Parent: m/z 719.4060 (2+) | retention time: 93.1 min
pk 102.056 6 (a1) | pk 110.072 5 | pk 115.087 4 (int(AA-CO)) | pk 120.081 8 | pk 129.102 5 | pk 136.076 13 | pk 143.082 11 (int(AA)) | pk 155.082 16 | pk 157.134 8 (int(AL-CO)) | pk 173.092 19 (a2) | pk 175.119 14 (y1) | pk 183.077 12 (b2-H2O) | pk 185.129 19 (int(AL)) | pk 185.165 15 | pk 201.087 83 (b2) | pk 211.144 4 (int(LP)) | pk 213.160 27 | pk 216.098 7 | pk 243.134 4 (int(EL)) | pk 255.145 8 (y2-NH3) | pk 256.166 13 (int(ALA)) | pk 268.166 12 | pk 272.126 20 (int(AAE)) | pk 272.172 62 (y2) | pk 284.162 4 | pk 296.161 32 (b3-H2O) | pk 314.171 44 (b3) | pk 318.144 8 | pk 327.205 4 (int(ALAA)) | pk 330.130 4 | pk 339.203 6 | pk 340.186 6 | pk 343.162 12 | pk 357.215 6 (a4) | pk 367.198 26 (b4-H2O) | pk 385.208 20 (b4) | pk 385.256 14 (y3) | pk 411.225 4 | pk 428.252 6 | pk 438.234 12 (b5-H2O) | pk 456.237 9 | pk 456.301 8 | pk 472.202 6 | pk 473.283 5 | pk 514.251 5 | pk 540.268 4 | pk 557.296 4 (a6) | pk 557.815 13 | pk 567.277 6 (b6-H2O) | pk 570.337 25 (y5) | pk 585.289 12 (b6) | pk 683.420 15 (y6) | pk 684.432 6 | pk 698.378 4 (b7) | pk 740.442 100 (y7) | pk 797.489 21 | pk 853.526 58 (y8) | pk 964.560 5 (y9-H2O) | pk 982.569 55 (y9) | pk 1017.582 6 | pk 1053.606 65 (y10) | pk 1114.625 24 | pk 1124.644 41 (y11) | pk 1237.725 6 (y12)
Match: EALAAELGLNALPR
Est. probability: 99%
Mods: none
Calculated mass: 1436.7987 Da
Bond coverage: 11 of 13
Observed mass: 1436.797 Da

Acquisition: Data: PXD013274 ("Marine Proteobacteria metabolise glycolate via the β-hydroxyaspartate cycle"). Sampled organism(s): Paracoccus denitrificans PD1222. Sample details: strain: PD1222; material: cells; time: mid-exponential phase; extract: SDS lysate, tryptic peptides (SP3). The peptides come from proteins digested with trypsin. Data were collected on Q Exactive.